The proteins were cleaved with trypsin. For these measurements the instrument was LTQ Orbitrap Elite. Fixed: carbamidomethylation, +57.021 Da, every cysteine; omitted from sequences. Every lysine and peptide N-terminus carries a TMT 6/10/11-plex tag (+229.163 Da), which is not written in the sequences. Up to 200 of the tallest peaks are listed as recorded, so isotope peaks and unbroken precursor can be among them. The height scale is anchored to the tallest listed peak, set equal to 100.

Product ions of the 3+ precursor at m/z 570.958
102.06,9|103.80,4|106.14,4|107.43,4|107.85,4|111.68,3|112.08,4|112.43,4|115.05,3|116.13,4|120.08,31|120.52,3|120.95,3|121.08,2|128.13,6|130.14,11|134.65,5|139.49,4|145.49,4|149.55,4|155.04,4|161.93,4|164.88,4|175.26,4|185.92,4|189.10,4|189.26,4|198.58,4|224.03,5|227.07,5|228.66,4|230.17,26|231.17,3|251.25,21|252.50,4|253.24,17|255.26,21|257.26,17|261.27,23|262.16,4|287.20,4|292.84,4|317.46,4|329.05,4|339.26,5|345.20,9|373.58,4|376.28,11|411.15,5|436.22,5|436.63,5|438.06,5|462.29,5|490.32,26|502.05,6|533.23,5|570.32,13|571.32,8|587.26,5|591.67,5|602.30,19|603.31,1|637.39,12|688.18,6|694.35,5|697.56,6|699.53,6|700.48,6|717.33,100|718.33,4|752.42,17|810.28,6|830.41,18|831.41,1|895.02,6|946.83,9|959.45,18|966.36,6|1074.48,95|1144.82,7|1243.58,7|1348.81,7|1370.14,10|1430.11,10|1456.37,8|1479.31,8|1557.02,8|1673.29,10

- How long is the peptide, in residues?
  Peptide length = 10 residues.

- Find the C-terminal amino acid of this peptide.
  K, that is, lysine.

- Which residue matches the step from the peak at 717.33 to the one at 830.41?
  The gap equals 113.08 and corresponds to leucine or isoleucine (L/I), which has a residue mass of 113.08.

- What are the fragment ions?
  376.28 (y1 +K), 490.32 (y2 +N), 637.39 (y3 +F), 752.42 (y4 +D), 345.20 (b1 +D), 602.30 (b3 +QE), 717.33 (b4 +D), 830.41 (b5 +L), 959.45 (b6 +E), 1074.48 (b7 +D), 102.06 (immonium E), 120.08 (immonium F), 230.17 (tag ion), 128.13 (reporter ion), 130.14 (reporter ion), 121.08 (immonium F iso1), 231.17 (tag ion iso1), 603.31 (b3 iso1), 718.33 (b4 iso1), 831.41 (b5 iso1)

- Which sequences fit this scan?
  1) DQEDLEDFNK, high, 99%

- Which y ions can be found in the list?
  y1, y2, y3 and y4.